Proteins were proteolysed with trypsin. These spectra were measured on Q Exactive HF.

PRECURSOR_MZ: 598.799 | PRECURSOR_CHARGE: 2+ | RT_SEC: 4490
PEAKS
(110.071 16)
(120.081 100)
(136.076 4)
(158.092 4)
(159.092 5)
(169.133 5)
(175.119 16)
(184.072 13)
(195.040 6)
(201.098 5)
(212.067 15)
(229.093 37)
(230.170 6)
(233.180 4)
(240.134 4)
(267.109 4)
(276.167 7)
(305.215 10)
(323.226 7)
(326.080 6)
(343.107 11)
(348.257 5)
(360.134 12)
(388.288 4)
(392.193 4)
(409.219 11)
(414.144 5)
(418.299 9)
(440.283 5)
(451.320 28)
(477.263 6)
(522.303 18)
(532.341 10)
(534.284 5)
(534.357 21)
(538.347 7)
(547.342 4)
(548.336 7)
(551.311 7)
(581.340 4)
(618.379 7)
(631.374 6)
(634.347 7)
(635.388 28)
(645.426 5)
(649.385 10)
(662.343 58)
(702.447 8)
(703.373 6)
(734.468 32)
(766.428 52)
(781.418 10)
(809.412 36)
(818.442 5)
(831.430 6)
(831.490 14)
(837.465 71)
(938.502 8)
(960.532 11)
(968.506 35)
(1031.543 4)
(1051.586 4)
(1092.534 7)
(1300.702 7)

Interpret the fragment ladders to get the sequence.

Given a precursor m/z of 598.799 and a charge of 2+, the neutral mass equals 1195.583 Da.

y series, reading in from the C-terminus, initial value water plus a proton (19.018):
y1 175.119: +156.101 = R
y3 409.219: +234.100 = maybe A + Y, or F + S, or H + P; order not shown
y4 522.303: +113.084 = L/I
y5 635.388: +113.085 = L/I
y6 766.428: +131.040 = M
y7 837.465: +71.037 = A
y8 968.506: +131.041 = M
From the last y ion up to MH+: 228.08 = maybe M + P, or N + N; order not shown

In the b series, reading runs from the N-terminus and begins at a proton (1.007):
b2 229.093: +228.086 = maybe M + P, or N + N; order not shown
b3 360.134: +131.041 = M

From these steps alone: {228.086}MAMLL{234.100}R. I and L are not distinguished.

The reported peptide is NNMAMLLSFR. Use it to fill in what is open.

228.086 Da is NN, whose residues add up to 228.086.
234.100 Da is SF, whose residues add up to 234.100.
The peptide's calculated mass is 1195.584 Da.

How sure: 99%
Peak identities: {"120.08": "F immonium", "158.09": "y1-NH3", "175.12": "y1", "201.10": "a2", "212.07": "b2-NH3", "229.09": "b2", "343.11": "b3-NH3", "360.13": "b3", "392.19": "y3-NH3", "409.22": "y3", "414.14": "b4-NH3", "522.30": "y4", "635.39": "y5", "766.43": "y6", "837.47": "y7", "968.51": "y8"}